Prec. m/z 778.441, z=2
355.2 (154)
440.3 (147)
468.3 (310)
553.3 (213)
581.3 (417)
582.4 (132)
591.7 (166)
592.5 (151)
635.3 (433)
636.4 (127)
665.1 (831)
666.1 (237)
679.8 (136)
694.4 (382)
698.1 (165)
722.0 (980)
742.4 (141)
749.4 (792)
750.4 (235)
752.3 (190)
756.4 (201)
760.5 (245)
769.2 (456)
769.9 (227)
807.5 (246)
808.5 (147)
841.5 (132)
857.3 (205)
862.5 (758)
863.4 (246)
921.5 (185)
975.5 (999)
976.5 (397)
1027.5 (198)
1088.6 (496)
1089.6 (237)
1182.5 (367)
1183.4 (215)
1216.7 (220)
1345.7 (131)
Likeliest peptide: LPEGAILLNPYEVK (confident, 99%)
Backbone bonds with an ion: 8 of 13 | Neutral mass: 1554.867 Da | Order not shown by the fragments: G4-A5, P10-K14
Peak identities: 440.3: a5; 468.3: b5; 553.3: a6; 581.3: b6; 582.4: b6 isotope; 635.3: y5; 636.4: y5 isotope; 694.4: b7; 722.0: y13(2+); 749.4: y6; 750.4: y6 isotope; 769.2: p-H2O(2+); 807.5: b8; 808.5: b8 isotope; 862.5: y7; 863.4: y7 isotope; 921.5: b9; 975.5: y8; 976.5: y8 isotope; 1088.6: y9; 1089.6: y9 isotope; 1216.7: y11; 1345.7: y12

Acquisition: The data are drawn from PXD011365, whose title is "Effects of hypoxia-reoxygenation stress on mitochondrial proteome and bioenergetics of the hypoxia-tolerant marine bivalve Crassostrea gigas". Species: Magallana gigas. Sample conditions: material: gill mitochondria; extract: phosphoprotein-enriched mitochondrial proteins. For digestion, trypsin was used. Fragment tolerance: 0.5 m/z.